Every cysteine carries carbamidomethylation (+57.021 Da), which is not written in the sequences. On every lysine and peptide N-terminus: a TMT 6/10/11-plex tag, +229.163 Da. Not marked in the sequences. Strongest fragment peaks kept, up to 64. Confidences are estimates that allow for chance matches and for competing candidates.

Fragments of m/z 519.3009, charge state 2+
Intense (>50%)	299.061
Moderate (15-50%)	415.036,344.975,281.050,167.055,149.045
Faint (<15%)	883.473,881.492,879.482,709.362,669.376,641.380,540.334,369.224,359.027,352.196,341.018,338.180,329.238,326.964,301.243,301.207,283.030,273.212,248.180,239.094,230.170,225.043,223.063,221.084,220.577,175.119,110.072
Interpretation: VPNEPPR
How sure: 0.90
Modified residues: only the fixed ones; Precursor mass error: +0.4 ppm; Matched intensity: 19%; Bonds covered: 4 of 6; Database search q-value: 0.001; Source protein: Dissimilatory-type sulfite reductase subunit beta (dsrB, A0A6P1ZKV4); Location: 306-312; Species: Oceanidesulfovibrio marinus
Explained peaks: 369.224 -> y3, 329.238 -> b1, 230.170 -> cleaved tag, 709.362 -> y6, 669.376 -> b4, 301.243 -> a1, 175.119 -> y1, 352.196 -> y3-NH3, 641.380 -> a4, 540.334 -> b3

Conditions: The biological material was derived from Oceanidesulfovibrio marinus. Sample details: run type: fraction series; strain: CS1; material: cells. The protease used was trypsin. Instrument = Q Exactive Plus; fragmentation = HCD.